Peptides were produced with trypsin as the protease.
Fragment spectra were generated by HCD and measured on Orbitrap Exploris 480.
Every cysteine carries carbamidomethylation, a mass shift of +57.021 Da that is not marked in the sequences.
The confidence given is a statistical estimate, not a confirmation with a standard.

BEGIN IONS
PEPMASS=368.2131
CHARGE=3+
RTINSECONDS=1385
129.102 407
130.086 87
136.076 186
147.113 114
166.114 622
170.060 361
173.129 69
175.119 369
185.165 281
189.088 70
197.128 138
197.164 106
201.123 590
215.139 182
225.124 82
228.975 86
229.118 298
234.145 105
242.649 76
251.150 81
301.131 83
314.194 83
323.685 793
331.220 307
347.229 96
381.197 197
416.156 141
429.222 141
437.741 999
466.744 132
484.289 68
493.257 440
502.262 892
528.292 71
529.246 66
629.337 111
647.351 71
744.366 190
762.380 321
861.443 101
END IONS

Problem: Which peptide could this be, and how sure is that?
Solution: KLVDYHLSK
Match confidence: high
Other possibilities: nothing close

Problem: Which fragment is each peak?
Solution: 147.113 y1, 234.145 y2, 347.229 y3, 484.289 y4, 242.649 y4(2+), 647.351 y5, 762.380 y6, 861.443 y7, 129.102 y1-18, 130.086 y1-17, 629.337 y5-18, 744.366 y6-18, 136.076 immonium Y

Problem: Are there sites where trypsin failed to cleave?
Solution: The chain stayed uncut after K1, which makes 1.

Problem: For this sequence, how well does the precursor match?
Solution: Taking 368.2134 as the calculated m/z, the error equals -0.7 ppm.

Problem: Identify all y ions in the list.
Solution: y1, y2, y3, y4, y5, y6 and y7.

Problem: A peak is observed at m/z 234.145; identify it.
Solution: At m/z 234.145 the ion is y2, which denotes the last 2 residues (SK), charge 1+.